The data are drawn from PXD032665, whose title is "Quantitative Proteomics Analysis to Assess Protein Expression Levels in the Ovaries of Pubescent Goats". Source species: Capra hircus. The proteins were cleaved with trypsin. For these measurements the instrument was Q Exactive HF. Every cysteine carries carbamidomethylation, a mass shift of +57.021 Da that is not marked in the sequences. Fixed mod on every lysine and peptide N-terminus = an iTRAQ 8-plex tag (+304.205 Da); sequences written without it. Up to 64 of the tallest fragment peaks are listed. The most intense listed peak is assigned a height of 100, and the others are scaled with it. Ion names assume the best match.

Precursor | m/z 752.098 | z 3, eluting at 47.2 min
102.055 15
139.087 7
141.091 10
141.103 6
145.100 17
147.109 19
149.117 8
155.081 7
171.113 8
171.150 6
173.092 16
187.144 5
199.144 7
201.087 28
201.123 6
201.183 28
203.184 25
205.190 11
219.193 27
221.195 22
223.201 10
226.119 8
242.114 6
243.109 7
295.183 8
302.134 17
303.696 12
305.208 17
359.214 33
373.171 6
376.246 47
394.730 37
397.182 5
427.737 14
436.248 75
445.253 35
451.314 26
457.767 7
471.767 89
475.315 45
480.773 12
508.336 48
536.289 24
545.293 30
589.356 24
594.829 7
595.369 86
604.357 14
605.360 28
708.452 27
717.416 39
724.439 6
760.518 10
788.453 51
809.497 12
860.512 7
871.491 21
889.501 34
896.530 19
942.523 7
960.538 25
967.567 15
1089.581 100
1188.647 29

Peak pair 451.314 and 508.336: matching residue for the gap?
The spacing of 57.022 matches glycine (G), whose residue mass is 57.021.

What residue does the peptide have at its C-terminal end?
K, lysine.

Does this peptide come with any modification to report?
Negative.

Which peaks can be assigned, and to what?
451.314 (y1), 508.336 (y2), 595.369 (y3), 708.452 (y4), 809.497 (y5), 896.530 (y6), 967.567 (y7), 376.246 (b1), 475.315 (b2), 589.356 (b3), 717.416 (b4), 788.453 (b5), 889.501 (b6), 960.538 (b7), 1089.581 (b8), 1188.647 (b9), 871.491 (b6-H2O), 942.523 (b7-H2O), 155.081 (internal-AT-H2O), 171.113 (internal-VA), 171.150 (internal-VV-CO), 173.092 (internal-AT), 199.144 (internal-VV), 201.087 (internal-AE), 201.123 (internal-IS), 243.109 (internal-NQ), 302.134 (internal-TAE), 373.171 (internal-ATAE), 102.055 (immonium E)

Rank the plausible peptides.
AVNQATAEVVASTISGK, probability 0.99

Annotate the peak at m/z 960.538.
What appears at m/z 960.538 is b7, namely the first 7 residues (AVNQATA), charge 1+.